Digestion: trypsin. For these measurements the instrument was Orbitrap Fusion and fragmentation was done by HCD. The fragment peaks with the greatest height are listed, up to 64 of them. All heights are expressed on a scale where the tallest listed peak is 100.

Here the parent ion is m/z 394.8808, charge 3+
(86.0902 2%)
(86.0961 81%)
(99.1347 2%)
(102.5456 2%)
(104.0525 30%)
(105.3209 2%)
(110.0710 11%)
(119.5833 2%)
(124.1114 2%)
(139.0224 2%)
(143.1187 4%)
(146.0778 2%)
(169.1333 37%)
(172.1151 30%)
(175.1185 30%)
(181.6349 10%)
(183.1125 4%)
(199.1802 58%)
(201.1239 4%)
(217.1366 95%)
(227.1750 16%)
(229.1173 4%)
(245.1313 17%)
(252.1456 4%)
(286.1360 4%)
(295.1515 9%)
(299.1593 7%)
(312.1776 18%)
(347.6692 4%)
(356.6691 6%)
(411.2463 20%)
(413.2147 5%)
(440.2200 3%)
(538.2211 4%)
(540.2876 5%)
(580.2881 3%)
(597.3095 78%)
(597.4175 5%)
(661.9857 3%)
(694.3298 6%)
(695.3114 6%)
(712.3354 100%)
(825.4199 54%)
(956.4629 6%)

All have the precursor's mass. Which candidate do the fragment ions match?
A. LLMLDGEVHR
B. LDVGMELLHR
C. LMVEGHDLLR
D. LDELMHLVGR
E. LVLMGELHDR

(A)

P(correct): 99%
Fragment annotation: 175.1185 y1 | 312.1776 y2 | 411.2463 y3 | 540.2876 y4 | 597.3095 y5 | 299.1593 y5^2+ | 712.3354 y6 | 356.6691 y6^2+ | 825.4199 y7 | 413.2147 y7^2+ | 956.4629 y8 | 227.1750 b2 | 295.1515 y2-NH3 | 580.2881 y5-NH3 | 694.3298 y6-H2O | 695.3114 y6-NH3 | 347.6692 y6-H2O^2+ | 199.1802 a2 | 201.1239 int(LD-CO) | 217.1366 int(LM-CO) | 229.1173 int(LD) | 245.1313 int(LM) | 86.0961 L/I immonium | 104.0525 M immonium | 110.0710 H immonium